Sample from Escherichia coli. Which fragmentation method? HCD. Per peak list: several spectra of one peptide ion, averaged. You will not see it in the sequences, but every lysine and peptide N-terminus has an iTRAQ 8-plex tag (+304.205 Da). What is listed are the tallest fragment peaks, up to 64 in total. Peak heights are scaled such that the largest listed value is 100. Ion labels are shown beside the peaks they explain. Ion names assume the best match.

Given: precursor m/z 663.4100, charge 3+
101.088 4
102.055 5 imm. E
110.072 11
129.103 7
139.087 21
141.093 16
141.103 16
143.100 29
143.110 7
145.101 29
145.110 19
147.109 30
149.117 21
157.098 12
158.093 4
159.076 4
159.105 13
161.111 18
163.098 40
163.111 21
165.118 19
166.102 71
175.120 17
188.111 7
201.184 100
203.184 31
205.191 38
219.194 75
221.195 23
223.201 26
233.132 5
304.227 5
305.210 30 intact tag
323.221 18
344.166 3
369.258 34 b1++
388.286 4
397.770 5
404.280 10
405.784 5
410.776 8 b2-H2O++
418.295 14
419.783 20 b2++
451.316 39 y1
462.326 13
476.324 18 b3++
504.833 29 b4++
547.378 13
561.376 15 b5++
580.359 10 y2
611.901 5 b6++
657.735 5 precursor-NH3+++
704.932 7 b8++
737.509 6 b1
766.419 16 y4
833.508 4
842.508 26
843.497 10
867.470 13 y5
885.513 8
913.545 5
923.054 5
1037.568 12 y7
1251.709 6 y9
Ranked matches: {"KTLGLTGEEK": "secure, 99%"}
Modified residues: only the fixed ones | Molecular formula: C67[13C]21H154N21[15N]3O26 | Monoisotopic mass: 1987.2082 Da | Cleavages seen: 8 of 9 | Order taken from the database: G7-E8